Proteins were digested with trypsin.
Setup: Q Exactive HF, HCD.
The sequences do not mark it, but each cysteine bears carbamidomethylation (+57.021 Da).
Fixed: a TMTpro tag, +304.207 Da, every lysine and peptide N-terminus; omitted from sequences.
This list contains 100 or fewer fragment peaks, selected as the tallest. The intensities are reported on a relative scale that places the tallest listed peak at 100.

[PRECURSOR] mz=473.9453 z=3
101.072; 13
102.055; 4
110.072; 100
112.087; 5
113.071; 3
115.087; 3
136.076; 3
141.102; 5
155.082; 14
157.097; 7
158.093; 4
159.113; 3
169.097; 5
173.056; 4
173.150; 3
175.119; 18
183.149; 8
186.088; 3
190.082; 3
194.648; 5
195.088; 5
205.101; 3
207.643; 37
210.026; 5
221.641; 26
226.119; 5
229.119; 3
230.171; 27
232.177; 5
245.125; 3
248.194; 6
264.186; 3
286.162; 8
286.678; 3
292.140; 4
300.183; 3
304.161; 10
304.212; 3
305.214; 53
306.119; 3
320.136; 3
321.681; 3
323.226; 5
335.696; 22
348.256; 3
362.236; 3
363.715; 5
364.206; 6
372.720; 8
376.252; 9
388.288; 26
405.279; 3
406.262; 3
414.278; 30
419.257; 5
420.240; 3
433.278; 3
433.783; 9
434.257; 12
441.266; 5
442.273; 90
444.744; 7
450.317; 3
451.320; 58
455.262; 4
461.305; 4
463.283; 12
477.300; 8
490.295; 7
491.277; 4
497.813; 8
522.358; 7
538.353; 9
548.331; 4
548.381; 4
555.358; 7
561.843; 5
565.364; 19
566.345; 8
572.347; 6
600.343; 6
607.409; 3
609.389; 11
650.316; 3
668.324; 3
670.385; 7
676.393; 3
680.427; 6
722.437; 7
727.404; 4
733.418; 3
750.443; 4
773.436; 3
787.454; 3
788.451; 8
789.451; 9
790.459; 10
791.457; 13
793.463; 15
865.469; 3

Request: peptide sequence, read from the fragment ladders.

A neutral mass of 1418.814 Da follows from the precursor at m/z 473.9453 with charge 3+.

y series | from C-terminus | start H2O + H+ (19.018):
y1 451.320: +432.302 = K(+304.21)
y2 565.364: +114.044 = N
y4 750.443: +185.079 = a gap that could be A + N, or G + Q
y5 865.469: +115.026 = D
How far from the last y ion to MH+? 554.35 = a gap that could be H + L/I, after taking off the terminal +304.21

b series | from N-terminus | start H+ (1.007):
b1 442.273: +441.266 = H with the terminal +304.21
b2 555.358: +113.085 = L/I
b3 670.385: +115.027 = D
b4 727.404: +57.019 = G
Last b -> MH+ - H2O (whole peptide): 674.41 = an unassigned stretch

Given the precursor mass, the b ion at 727.404 and the y ion at 565.364 break bonds that are 128.06 apart: Q

The matched peptide is HIDGQNK, calculated mass 1418.813 Da. These steps cannot tell L from I.

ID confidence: secure
Peak annotations:
451.32: y1
565.36: y2
750.44: y4
865.47: y5
442.27: b1
221.64: b1++
555.36: b2
670.39: b3
335.70: b3++
727.40: b4
364.21: b4++
548.33: y2-NH3
676.39: y3-NH3
733.42: y4-NH3
414.28: a1
101.07: imm(Q)
110.07: imm(H)
305.21: whole tag